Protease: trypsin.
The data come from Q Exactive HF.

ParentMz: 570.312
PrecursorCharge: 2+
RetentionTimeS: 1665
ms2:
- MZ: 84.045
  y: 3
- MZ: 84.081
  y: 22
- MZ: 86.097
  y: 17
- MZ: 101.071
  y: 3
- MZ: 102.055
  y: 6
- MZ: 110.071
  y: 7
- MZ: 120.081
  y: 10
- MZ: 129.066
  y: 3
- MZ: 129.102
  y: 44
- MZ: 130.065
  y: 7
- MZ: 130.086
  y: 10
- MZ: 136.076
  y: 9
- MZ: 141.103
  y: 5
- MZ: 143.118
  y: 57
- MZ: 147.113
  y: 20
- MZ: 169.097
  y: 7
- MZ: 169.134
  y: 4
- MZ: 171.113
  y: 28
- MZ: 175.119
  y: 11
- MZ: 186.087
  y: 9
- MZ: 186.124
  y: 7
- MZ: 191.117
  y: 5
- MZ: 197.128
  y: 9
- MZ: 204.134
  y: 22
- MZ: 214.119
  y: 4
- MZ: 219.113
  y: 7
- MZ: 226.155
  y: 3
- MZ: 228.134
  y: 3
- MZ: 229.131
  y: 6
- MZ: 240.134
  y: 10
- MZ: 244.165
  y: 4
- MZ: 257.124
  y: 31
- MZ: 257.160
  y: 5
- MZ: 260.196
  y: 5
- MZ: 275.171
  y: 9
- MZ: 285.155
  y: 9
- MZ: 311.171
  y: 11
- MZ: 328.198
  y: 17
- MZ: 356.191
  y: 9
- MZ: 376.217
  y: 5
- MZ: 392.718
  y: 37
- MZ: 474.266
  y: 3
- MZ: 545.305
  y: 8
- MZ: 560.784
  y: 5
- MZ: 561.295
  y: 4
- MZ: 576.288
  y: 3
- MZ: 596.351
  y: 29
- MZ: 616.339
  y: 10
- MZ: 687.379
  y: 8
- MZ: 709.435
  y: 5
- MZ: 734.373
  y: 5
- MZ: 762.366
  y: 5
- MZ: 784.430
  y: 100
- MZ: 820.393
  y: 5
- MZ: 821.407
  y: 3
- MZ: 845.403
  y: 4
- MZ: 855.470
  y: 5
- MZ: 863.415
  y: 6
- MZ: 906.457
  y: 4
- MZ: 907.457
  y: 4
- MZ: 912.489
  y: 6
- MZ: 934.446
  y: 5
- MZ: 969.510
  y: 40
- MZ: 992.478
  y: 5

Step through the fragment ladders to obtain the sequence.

The neutral mass of the precursor (m/z 570.312, 2+) is 1138.609 Da.

y fragments, read from the C-terminus, starting with one water and one proton (19.018):
y1 175.119: +156.101 = R
y ion 474.266: +299.147 = a gap, perhaps L/I + W
y ion 545.305: +71.039 = A
y ion 616.339: +71.034 = A
y ion 687.379: +71.040 = A
y ion 784.430: +97.051 = P
y ion 855.470: +71.040 = A
y ion 912.489: +57.019 = G
y ion 969.510: +57.021 = G
Difference between MH+ and the last y ion: 170.11 = a gap, perhaps A + V, or G + L/I

We read the b series from the N-terminus, starting from a proton (1.007):
b2 171.113: +170.106 = a gap, perhaps A + V, or G + L/I
b3 228.134: +57.021 = G
b4 285.155: +57.021 = G
b5 356.191: +71.036 = A

Together the steps give [170.106]GGAPAAA[299.147]R, with each open stretch written as its mass.

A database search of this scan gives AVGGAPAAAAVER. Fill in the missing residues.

Gap 170.106 -> AV (170.106)
Gap 299.147 -> AVE (299.148)
The peptide's calculated mass is 1138.609 Da.

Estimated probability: 0.99
Annotated peaks: 84.05 is Imm-E-H2O, 101.07 is int(GA-CO), 102.06 is Imm-E, 129.07 is int(GA), 141.10 is int(AP-CO), 143.12 is a(2), 169.10 is int(AP), 171.11 is b(2), 175.12 is y(1), 186.09 is int(GGA), 214.12 is int(VGG), 228.13 is b(3), 240.13 is int(APA), 257.16 is a(4), 285.16 is b(4), 311.17 is int(APAA), 328.20 is a(5), 356.19 is b(5), 392.72 is y(8)^2+, 474.27 is y(4), 545.31 is y(5), 616.34 is y(6), 687.38 is y(7), 784.43 is y(8), 855.47 is y(9), 912.49 is y(10), 969.51 is y(11)